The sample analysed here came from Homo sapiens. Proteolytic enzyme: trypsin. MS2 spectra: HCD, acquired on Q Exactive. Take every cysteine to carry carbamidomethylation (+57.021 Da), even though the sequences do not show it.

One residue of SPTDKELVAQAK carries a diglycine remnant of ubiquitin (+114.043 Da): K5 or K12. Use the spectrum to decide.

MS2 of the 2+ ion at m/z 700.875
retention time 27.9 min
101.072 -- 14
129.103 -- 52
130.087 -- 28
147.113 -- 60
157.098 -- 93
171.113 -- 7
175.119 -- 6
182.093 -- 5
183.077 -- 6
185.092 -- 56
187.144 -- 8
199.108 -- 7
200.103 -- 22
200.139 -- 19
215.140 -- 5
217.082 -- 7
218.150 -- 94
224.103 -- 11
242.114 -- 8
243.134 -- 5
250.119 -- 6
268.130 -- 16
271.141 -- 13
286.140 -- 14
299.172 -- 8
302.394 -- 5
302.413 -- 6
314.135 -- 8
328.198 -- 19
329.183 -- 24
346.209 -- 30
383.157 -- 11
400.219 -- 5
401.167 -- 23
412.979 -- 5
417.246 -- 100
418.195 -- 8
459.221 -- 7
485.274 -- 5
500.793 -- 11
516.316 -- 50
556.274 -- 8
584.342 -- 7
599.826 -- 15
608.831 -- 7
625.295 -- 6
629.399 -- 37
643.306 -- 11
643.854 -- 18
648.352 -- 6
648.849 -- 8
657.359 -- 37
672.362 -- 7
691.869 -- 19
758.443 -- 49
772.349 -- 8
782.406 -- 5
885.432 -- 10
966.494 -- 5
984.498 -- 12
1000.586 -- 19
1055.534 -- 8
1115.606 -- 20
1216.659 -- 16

Checked against y(1) at 147.113, y(2) at 218.150 and y(4) at 417.246: K5 fits, no fit for K12. The modification lies on K5, hence SPTDK(gg)ELVAQAK.

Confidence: 99%
Assignments: 147.113 y(1); 218.150 y(2); 346.209 y(3); 417.246 y(4); 516.316 y(5); 629.399 y(6); 758.443 y(7); 1000.586 y(8); 500.793 y(8)^2+; 1115.606 y(9); 1216.659 y(10); 608.831 y(10)^2+; 657.359 y(11)^2+; 185.092 b(2); 286.140 b(3); 401.167 b(4); 643.306 b(5); 772.349 b(6); 885.432 b(7); 984.498 b(8); 1055.534 b(9); 129.103 y(1)-H2O; 130.087 y(1)-NH3; 200.139 y(2)-H2O; 328.198 y(3)-H2O; 329.183 y(3)-NH3; 400.219 y(4)-NH3; 599.826 y(10)-H2O^2+; 648.352 y(11)-H2O^2+; 648.849 y(11)-NH3^2+; 268.130 b(3)-H2O; 383.157 b(4)-H2O; 625.295 b(5)-H2O; 966.494 b(8)-H2O; 157.098 a(2); 691.869 precursor-H2O^2+; 171.113 int. VA; 199.108 int. PT; 200.103 int. AQ; 215.140 int. EL-CO; 217.082 int. TD; 243.134 int. EL; 271.141 int. AQA; 299.172 int. VAQ; 314.135 int. PTD; 459.221 int. TDK(gg); 485.274 int. K(gg)EL; 556.274 int. PTDK(gg); 584.342 int. K(gg)ELV; 101.072 imm. Q